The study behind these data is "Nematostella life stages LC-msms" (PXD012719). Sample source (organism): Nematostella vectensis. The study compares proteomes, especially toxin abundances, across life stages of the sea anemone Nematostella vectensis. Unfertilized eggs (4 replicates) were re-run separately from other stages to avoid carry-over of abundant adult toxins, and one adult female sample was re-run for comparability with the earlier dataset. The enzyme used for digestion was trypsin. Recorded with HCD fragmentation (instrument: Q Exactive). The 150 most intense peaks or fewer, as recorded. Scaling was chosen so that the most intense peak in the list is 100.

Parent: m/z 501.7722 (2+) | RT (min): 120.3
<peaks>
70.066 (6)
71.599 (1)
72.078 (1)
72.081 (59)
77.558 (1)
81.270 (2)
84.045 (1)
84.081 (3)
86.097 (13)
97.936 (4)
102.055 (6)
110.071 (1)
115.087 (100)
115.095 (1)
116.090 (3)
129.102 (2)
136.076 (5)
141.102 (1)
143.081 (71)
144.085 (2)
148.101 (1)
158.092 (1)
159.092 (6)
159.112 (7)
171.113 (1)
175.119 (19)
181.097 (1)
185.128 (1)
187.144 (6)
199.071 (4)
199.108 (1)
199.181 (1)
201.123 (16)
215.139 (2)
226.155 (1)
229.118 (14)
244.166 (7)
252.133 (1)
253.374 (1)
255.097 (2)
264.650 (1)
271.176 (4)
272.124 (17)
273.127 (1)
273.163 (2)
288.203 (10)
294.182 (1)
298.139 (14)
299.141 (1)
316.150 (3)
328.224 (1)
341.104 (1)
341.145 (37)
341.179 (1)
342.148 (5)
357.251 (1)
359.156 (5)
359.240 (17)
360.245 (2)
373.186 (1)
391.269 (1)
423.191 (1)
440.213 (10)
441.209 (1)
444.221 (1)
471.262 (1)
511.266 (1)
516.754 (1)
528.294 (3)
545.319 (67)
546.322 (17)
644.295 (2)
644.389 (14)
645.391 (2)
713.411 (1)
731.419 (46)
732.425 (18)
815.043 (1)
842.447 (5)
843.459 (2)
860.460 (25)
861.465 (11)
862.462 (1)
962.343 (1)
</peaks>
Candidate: (+43.01)-VESVWALR, probability 85%
Chemical formula: C45H71N13O13 | Monoisotopic mass: 1001.5294 Da | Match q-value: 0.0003 | Taxon: Nematostella vectensis | Residues the ladder does not order: none
Peak annotations:
| m/z | ion |
|---|---|
| 175.119 | y(1) +R |
| 288.203 | y(2) +L |
| 359.240 | y(3) +A |
| 545.319 | y(4) +W |
| 273.163 | y(4)²⁺ |
| 644.389 | y(5) +V |
| 731.419 | y(6) +S |
| 860.460 | y(7) +E |
| 143.081 | b(1) +(+43.01)-V |
| 272.124 | b(2) +E |
| 359.156 | b(3) +S |
| 158.092 | y(1)-NH3 |
| 271.176 | y(2)-NH3 |
| 528.294 | y(4)-NH3 |
| 264.650 | y(4)-NH3²⁺ |
| 713.411 | y(6)-H2O |
| 842.447 | y(7)-H2O |
| 341.145 | b(3)-H2O |
| 440.213 | b(4)-H2O |
| 115.087 | a(1) |
| 185.128 | internal AL |
| 298.139 | internal ESV-H2O |
| 316.150 | internal ESV |
| 373.186 | internal SVW |
| 444.221 | internal SVWA |
| 72.081 | imm(V) |
| 84.045 | imm(E-H2O) |
| 86.097 | imm(L/I) |
| 102.055 | imm(E) |
| 159.092 | imm(W) |
| 116.090 | a(1) M+1 |
| 144.085 | b(1) M+1 |
| 273.127 | b(2) M+1 |
| 299.141 | internal ESV-H2O M+1 |
| 342.148 | b(3)-H2O M+1 |
| 360.245 | y(3) M+1 |
| 546.322 | y(4) M+1 |
| 645.391 | y(5) M+1 |
| 732.425 | y(6) M+1 |
| 861.465 | y(7) M+1 |
| 862.462 | y(7) M+2 |